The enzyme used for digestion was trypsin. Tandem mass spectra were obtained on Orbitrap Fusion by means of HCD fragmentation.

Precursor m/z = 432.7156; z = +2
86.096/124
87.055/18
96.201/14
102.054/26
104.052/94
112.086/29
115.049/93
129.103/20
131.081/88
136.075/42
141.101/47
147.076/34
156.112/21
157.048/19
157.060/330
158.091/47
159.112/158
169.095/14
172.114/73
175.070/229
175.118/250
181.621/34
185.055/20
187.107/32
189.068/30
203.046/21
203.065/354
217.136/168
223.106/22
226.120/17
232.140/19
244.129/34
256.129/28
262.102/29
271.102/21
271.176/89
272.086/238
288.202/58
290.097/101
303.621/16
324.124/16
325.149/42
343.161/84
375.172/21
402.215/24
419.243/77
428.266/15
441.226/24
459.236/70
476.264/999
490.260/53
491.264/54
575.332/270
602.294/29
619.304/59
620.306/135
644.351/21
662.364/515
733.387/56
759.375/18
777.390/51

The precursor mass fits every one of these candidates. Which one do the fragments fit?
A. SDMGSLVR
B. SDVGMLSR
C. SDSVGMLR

C fits best.

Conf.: confident, 99%
Fragment matches:
m/z 476.264: y4
m/z 662.364: y6
m/z 203.065: b2
m/z 575.332: y5
m/z 175.118: y1
m/z 272.086: b3-H2O
m/z 175.070: a2
m/z 159.112: int. SV-CO
m/z 86.096: imm L/I
m/z 290.097: b3
m/z 104.052: imm M
m/z 271.176: y2-NH3
m/z 419.243: y3
m/z 459.236: y4-NH3
m/z 288.202: y2
m/z 777.390: y7
m/z 158.091: y1-NH3
m/z 244.129: int. SVG
m/z 187.107: int. SV
m/z 189.068: int. GM
m/z 262.102: a3
m/z 112.086: imm R-NH3
m/z 402.215: y3-NH3
m/z 644.351: y6-H2O
m/z 185.055: b2-H2O
m/z 759.375: y7-H2O
m/z 226.120: int. SVG-H2O
m/z 169.095: int. SV-H2O